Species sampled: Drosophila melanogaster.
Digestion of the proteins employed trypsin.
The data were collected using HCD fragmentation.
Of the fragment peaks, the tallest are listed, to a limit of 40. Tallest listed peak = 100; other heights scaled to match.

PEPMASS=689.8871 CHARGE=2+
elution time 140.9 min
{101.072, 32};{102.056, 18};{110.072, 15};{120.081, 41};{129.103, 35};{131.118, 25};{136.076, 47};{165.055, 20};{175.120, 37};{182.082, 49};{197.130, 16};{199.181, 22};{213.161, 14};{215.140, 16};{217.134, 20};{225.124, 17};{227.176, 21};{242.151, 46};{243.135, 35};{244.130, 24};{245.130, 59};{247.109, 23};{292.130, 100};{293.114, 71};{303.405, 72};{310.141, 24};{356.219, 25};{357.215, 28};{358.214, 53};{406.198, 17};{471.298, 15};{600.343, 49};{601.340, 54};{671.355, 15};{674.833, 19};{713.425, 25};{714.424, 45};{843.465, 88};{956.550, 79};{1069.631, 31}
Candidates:
- KDPFILEILQY (0.99)
Mods: none; Molecular formula: C67H103N13O18; Theoretical neutral mass: 1377.7544 Da; Share of listed intensity explained: 62%; Backbone bonds with an ion: 7 of 10; Measured neutral mass: 1377.760 Da; Cleavage: one end was not made by the enzyme
Labelled peaks: [(101.07, "Q immonium"), (102.06, "E immonium"), (120.08, "F immonium"), (136.08, "Y immonium"), (182.08, "y1"), (244.13, "b2"), (292.13, "y2-H2O"), (293.11, "y2-NH3"), (310.14, "y2"), (356.22, "int ILE"), (358.21, "int PFI"), (406.20, "y3-NH3"), (471.30, "int PFIL"), (600.34, "int PFILE"), (601.34, "b5"), (713.43, "int PFILEI"), (714.42, "b6"), (843.47, "b7"), (956.55, "b8"), (1069.63, "b9")]